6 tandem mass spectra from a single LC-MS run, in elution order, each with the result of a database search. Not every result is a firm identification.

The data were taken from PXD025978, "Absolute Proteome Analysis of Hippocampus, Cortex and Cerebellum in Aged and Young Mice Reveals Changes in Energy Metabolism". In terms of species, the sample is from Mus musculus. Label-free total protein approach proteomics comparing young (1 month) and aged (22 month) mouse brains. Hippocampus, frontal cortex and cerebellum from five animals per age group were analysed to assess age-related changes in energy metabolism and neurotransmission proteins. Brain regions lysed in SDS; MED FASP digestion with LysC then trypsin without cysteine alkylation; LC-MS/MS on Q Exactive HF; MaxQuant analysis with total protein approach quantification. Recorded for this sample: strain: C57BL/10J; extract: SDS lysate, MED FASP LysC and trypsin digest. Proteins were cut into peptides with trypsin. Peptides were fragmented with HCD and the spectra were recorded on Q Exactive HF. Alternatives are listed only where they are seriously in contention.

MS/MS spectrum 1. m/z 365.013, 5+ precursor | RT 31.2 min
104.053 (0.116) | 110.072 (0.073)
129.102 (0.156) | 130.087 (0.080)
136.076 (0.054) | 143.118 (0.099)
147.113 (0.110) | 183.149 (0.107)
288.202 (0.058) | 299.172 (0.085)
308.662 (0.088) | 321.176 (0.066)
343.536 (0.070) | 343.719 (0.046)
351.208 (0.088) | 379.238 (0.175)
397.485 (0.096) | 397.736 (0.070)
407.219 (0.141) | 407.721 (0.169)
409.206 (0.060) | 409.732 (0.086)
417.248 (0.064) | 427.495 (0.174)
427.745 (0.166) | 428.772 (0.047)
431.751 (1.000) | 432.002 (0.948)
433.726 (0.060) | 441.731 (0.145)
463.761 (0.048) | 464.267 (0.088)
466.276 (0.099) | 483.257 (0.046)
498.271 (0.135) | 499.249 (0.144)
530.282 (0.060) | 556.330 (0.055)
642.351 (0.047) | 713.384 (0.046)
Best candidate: no confident match
Measured neutral mass: 1820.029 Da

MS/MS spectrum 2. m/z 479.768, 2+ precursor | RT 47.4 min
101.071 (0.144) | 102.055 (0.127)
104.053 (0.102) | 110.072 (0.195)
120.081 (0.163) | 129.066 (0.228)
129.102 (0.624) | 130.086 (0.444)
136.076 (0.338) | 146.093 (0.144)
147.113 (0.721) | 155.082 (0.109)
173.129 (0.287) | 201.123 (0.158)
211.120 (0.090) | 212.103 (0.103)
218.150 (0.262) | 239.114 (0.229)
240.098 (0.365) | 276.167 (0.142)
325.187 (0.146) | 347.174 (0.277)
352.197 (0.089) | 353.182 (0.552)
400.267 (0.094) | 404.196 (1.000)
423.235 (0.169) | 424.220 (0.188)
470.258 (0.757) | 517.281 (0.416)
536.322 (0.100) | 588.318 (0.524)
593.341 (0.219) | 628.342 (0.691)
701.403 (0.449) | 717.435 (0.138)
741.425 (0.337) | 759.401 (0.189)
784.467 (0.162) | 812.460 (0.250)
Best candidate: unassigned
Measured neutral mass: 957.521 Da

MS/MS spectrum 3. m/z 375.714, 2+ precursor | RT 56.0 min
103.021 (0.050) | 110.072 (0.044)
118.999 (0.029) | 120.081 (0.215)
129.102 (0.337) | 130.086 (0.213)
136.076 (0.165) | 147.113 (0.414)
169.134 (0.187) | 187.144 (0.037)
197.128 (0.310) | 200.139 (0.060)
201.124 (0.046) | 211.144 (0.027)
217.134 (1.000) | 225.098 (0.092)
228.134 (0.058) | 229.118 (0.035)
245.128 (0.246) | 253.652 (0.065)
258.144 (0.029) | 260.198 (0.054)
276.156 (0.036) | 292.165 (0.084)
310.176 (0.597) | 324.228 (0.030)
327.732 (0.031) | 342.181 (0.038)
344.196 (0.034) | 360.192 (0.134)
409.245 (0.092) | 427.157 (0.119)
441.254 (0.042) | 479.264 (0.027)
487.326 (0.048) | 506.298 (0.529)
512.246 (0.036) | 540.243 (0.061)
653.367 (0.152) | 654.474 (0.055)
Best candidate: unassigned
Measured neutral mass: 749.413 Da

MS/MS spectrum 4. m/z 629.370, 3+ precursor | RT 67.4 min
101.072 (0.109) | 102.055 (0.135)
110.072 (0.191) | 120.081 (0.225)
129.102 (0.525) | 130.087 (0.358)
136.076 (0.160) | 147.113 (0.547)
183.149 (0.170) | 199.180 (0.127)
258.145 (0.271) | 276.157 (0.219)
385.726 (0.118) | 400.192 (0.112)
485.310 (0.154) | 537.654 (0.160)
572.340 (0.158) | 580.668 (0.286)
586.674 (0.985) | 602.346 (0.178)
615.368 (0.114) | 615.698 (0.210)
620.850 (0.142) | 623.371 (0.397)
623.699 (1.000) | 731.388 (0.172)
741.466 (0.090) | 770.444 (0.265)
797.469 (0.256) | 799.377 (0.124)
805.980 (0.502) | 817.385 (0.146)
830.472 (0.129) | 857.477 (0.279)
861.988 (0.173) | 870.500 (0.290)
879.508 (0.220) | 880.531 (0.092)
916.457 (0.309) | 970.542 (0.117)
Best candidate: TVLEQLELSVKDGTILK, probability 15% or IIGRYGLTGKQQVSPIR, probability 10% or something unlisted, probability 75%
Measured neutral mass: 1885.088 Da
Matched peaks under the best match:
101.072 (0.109) <immonium Q> | 102.055 (0.135) <immonium E>
110.072 (0.191) <n/a> | 120.081 (0.225) <n/a>
129.102 (0.525) <y1-H2O> | 130.087 (0.358) <y1-NH3>
136.076 (0.160) <n/a> | 147.113 (0.547) <y1>
183.149 (0.170) <n/a> | 199.180 (0.127) <n/a>
258.145 (0.271) <n/a> | 276.157 (0.219) <n/a>
385.726 (0.118) <n/a> | 400.192 (0.112) <n/a>
485.310 (0.154) <n/a> | 537.654 (0.160) <n/a>
572.340 (0.158) <n/a> | 580.668 (0.286) <n/a>
586.674 (0.985) <n/a> | 602.346 (0.178) <n/a>
615.368 (0.114) <n/a> | 615.698 (0.210) <n/a>
620.850 (0.142) <b11++> | 623.371 (0.397) <prec-H2O+++>
623.699 (1.000) <prec-NH3+++> | 731.388 (0.172) <n/a>
741.466 (0.090) <n/a> | 770.444 (0.265) <n/a>
797.469 (0.256) <n/a> | 799.377 (0.124) <n/a>
805.980 (0.502) <n/a> | 817.385 (0.146) <n/a>
830.472 (0.129) <n/a> | 857.477 (0.279) <n/a>
861.988 (0.173) <b16-NH3++> | 870.500 (0.290) <b16++>
879.508 (0.220) <n/a> | 880.531 (0.092) <n/a>
916.457 (0.309) <n/a> | 970.542 (0.117) <n/a>

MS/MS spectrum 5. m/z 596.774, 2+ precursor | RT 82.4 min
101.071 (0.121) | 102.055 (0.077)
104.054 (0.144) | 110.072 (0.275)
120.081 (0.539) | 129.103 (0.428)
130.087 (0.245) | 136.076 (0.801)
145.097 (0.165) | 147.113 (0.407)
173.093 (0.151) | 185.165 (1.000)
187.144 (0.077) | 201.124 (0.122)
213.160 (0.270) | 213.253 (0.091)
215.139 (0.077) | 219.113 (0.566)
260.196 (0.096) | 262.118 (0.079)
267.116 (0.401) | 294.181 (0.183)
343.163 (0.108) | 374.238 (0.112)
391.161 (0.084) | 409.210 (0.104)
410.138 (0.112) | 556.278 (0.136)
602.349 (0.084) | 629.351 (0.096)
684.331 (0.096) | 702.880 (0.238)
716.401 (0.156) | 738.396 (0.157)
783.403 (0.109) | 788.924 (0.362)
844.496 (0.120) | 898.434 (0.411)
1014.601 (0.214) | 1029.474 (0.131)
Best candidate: YMDVQFDFK, probability 70% or YMDINFDFK, probability 30%
Measured neutral mass: 1191.533 Da
Matched peaks under the best match:
101.071 (0.121) <immonium Q> | 102.055 (0.077) <n/a>
104.054 (0.144) <immonium M> | 110.072 (0.275) <n/a>
120.081 (0.539) <immonium F> | 129.103 (0.428) <y1-H2O>
130.087 (0.245) <y1-NH3> | 136.076 (0.801) <immonium Y>
145.097 (0.165) <n/a> | 147.113 (0.407) <y1>
173.093 (0.151) <n/a> | 185.165 (1.000) <n/a>
187.144 (0.077) <n/a> | 201.124 (0.122) <n/a>
213.160 (0.270) <n/a> | 213.253 (0.091) <n/a>
215.139 (0.077) <n/a> | 219.113 (0.566) <n/a>
260.196 (0.096) <n/a> | 262.118 (0.079) <n/a>
267.116 (0.401) <a2> | 294.181 (0.183) <y2>
343.163 (0.108) <int. DVQ> | 374.238 (0.112) <n/a>
391.161 (0.084) <int. QFD> | 409.210 (0.104) <y3>
410.138 (0.112) <b3> | 556.278 (0.136) <y4>
602.349 (0.084) <n/a> | 629.351 (0.096) <n/a>
684.331 (0.096) <y5> | 702.880 (0.238) <n/a>
716.401 (0.156) <n/a> | 738.396 (0.157) <n/a>
783.403 (0.109) <y6> | 788.924 (0.362) <n/a>
844.496 (0.120) <n/a> | 898.434 (0.411) <y7>
1014.601 (0.214) <n/a> | 1029.474 (0.131) <y8>
Probable second peptide in the scan: VITAFNEGLKNLDNLK (3+), giving 213.160 (b2), 260.196 (y2), 374.238 (y3), 602.349 (y5), 844.496 (y7), 1014.601 (y9)

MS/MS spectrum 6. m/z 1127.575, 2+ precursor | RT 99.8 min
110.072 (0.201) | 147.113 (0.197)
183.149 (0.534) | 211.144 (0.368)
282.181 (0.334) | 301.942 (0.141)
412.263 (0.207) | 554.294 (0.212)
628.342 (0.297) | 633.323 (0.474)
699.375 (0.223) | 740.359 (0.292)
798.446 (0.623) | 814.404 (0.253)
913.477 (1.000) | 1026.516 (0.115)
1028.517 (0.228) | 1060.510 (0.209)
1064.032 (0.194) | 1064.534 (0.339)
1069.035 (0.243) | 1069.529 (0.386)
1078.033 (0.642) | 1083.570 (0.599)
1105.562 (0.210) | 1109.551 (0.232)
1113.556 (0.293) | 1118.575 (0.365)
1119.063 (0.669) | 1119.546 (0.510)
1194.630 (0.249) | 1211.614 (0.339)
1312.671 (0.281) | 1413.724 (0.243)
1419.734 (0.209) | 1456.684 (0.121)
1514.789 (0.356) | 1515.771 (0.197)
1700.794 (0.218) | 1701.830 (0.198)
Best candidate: GPHGCLYLSLLGTYKCGVSSAK, probability 25% or something unlisted, probability 75%
Measured neutral mass: 2253.135 Da
Matched peaks:
110.072 (0.201) <immonium H> | 147.113 (0.197) <y1>
183.149 (0.534) <n/a> | 211.144 (0.368) <n/a>
282.181 (0.334) <n/a> | 301.942 (0.141) <n/a>
412.263 (0.207) <n/a> | 554.294 (0.212) <n/a>
628.342 (0.297) <n/a> | 633.323 (0.474) <n/a>
699.375 (0.223) <n/a> | 740.359 (0.292) <n/a>
798.446 (0.623) <n/a> | 814.404 (0.253) <n/a>
913.477 (1.000) <n/a> | 1026.516 (0.115) <n/a>
1028.517 (0.228) <n/a> | 1060.510 (0.209) <n/a>
1064.032 (0.194) <n/a> | 1064.534 (0.339) <n/a>
1069.035 (0.243) <n/a> | 1069.529 (0.386) <n/a>
1078.033 (0.642) <n/a> | 1083.570 (0.599) <n/a>
1105.562 (0.210) <n/a> | 1109.551 (0.232) <n/a>
1113.556 (0.293) <n/a> | 1118.575 (0.365) <prec-H2O++>
1119.063 (0.669) <prec-NH3++> | 1119.546 (0.510) <n/a>
1194.630 (0.249) <n/a> | 1211.614 (0.339) <b12>
1312.671 (0.281) <b13> | 1413.724 (0.243) <y14>
1419.734 (0.209) <n/a> | 1456.684 (0.121) <n/a>
1514.789 (0.356) <n/a> | 1515.771 (0.197) <n/a>
1700.794 (0.218) <n/a> | 1701.830 (0.198) <n/a>